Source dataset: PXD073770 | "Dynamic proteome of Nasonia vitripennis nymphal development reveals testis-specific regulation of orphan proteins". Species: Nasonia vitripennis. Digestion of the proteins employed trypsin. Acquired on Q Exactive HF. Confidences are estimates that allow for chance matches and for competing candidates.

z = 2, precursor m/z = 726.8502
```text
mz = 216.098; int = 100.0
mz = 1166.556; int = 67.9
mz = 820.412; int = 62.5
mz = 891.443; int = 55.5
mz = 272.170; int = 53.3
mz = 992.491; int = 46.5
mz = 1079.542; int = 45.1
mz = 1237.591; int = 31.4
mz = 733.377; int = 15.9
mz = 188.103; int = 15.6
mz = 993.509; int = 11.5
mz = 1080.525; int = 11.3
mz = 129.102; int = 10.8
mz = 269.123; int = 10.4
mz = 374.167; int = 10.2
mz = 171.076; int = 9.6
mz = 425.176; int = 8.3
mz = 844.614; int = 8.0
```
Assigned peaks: 188.103 -> a2, 216.098 -> b2, 269.123 -> b3-H2O, 272.170 -> y2, 374.167 -> b4, 733.377 -> y7, 820.412 -> y8, 891.443 -> y9, 992.491 -> y10, 1079.542 -> y11, 1166.556 -> y12, 1237.591 -> y13
Possible identities: {"NTASSTASSSSTVPR": "99%"}
Modified residues: none
Chemical formula: C56H97N19O26
Calculated monoisotopic mass: 1451.6852 Da
Intensity explained: 90%
Protein: Uncharacterized protein (100118242, A0A7M7G364)
Precursor neutral mass: 1451.686 Da
Residues the ladder does not order: N1-T2, S9-V13, P14-R15